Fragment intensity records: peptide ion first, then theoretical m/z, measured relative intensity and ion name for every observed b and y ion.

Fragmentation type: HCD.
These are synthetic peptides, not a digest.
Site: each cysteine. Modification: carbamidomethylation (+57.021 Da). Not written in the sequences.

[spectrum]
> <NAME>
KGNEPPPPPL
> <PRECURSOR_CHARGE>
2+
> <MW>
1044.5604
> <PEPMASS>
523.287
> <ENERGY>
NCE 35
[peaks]
526.262 100 = b5
312.161 68 = b6^2
326.207 52 = y3
229.155 37 = y2
429.209 22 = b4
360.687 21 = b7^2
623.315 21 = b6
263.635 15 = b5^2
423.260 15 = y4
720.367 15 = b7
132.102 14 = y1
817.420 6 = b8
520.313 4 = y5
617.366 4 = y6
409.214 3 = b8^2
186.124 1 = b2

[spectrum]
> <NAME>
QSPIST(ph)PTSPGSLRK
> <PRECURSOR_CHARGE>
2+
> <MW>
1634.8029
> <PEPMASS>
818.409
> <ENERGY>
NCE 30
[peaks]
710.863 100 = y13^2
657.404 96 = y6
1210.583 33 = y11
216.098 22 = b2
754.379 19 = y14^2
1123.551 18 = y10
605.795 13 = y11^2
426.235 11 = b4
1420.720 10 = y13
303.214 7 = y2
745.356 7 = b14^2
942.537 7 = y9
416.298 6 = y3
147.113 5 = y1

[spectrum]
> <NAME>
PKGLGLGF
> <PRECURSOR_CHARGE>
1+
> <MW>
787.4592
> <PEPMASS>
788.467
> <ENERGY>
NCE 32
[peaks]
566.366 100 = b6
226.155 59 = b2
691.414 43 = y7
453.282 42 = b5
396.261 39 = b4
283.176 33 = b3
623.388 28 = b7
223.108 17 = y2
563.319 17 = y6
336.192 10 = y3
506.297 10 = y5
393.213 8 = y4

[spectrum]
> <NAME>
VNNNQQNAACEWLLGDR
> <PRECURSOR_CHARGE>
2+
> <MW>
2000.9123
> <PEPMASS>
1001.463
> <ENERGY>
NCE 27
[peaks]
347.167 100 = y3
460.251 66 = y4
1119.525 59 = y9
1048.488 48 = y8
1304.605 47 = y11
573.336 45 = y5
1190.562 35 = y10
759.415 31 = y6
1432.664 29 = y12
888.457 22 = y7
175.119 18 = y1
570.263 17 = b5
442.204 15 = b4
214.119 12 = b2
698.322 11 = b6
290.146 10 = y2
883.402 10 = b8
1560.722 9 = y13
328.162 8 = b3
812.365 6 = b7
954.439 6 = b9
894.908 4 = y15^2
1542.675 4 = b13
1674.765 4 = y14
837.886 3 = y14^2
951.929 3 = y16^2
1243.512 3 = b11
1655.760 3 = b14
780.865 2 = y13^2
1114.469 2 = b10
1429.591 2 = b12
716.836 1 = y12^2
1788.808 1 = y15

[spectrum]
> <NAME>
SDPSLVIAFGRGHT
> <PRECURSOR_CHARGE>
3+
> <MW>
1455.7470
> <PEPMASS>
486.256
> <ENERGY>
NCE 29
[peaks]
627.851 100 = y12^2
745.374 96 = y7
579.325 85 = y11^2
203.066 74 = b2
858.458 74 = y8
674.337 56 = y6
535.809 44 = y10^2
429.733 41 = y8^2
479.267 41 = y9^2
527.268 33 = y5
957.526 22 = y9
373.191 15 = y7^2
120.066 11 = y1
337.672 7 = y6^2
1070.611 4 = y10
1157.643 4 = y11

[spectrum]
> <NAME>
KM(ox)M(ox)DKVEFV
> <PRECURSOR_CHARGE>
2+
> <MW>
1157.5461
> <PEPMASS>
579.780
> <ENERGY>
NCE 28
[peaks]
521.241 100 = b8^2
265.155 99 = y2
894.406 52 = b7
447.707 43 = b7^2
765.363 29 = b6
1030.458 26 = y8
538.200 17 = b4
118.086 14 = y1
666.295 14 = b5
883.423 13 = y7
276.138 8 = b2
383.185 8 = b6^2
394.197 8 = y3
621.361 7 = y5
736.388 6 = y6
423.173 4 = b3
493.266 4 = y4
1041.474 3 = b8

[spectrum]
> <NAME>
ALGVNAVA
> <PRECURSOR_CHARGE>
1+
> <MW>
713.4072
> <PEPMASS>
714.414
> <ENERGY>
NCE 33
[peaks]
242.150 100 = b3
526.298 100 = b6
185.128 47 = b2
455.261 42 = b5
341.218 38 = b4
625.367 29 = b7
189.123 17 = y2
374.203 10 = y4

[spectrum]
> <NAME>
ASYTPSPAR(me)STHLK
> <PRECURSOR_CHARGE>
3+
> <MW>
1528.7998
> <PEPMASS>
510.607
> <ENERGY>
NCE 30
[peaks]
554.317 100 = y10^2
604.841 36 = y11^2
686.373 17 = y12^2
462.275 9 = y8^2
159.076 7 = b2
505.791 6 = y9^2
729.889 6 = y13^2
1107.627 5 = y10
147.113 4 = y1
260.197 4 = y2
923.542 4 = y8
423.187 3 = b4
413.748 2 = y7^2
1010.574 2 = y9
322.140 1 = b3

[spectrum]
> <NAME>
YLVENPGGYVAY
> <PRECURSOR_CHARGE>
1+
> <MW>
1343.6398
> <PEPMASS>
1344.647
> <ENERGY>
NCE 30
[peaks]
726.346 100 = y7
277.155 34 = b2
619.309 14 = b5
376.223 13 = b3
993.468 13 = b9
505.266 11 = b4
830.404 11 = b8
716.361 7 = b6
840.389 6 = y8
1092.536 6 = b10
182.081 2 = y1
253.118 2 = y2

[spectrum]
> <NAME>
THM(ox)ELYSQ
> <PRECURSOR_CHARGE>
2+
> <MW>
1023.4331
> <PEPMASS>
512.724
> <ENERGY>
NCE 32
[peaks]
234.108 100 = y2
147.076 89 = y1
628.276 68 = b5
515.192 67 = b4
239.114 36 = b2
791.339 28 = b6
386.149 24 = b3
878.371 8 = b7

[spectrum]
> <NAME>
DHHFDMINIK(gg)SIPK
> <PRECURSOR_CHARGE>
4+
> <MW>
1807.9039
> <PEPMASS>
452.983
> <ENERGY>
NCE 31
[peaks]
244.166 100 = y2
783.288 38 = b6
505.711 36 = b8^2
444.282 34 = y4
326.627 21 = b5^2
652.247 19 = b5
1010.415 17 = b8
147.113 15 = y1
392.148 15 = b6^2
896.372 15 = b7
390.152 13 = b3
448.690 12 = b7^2
686.420 11 = y5
253.093 8 = b2
562.253 7 = b9^2
357.250 6 = y3
537.220 4 = b4
799.504 4 = y6
1123.499 4 = b9
400.255 3 = y6^2
343.713 2 = y5^2
195.580 1 = b3^2
269.114 1 = b4^2
913.547 1 = y7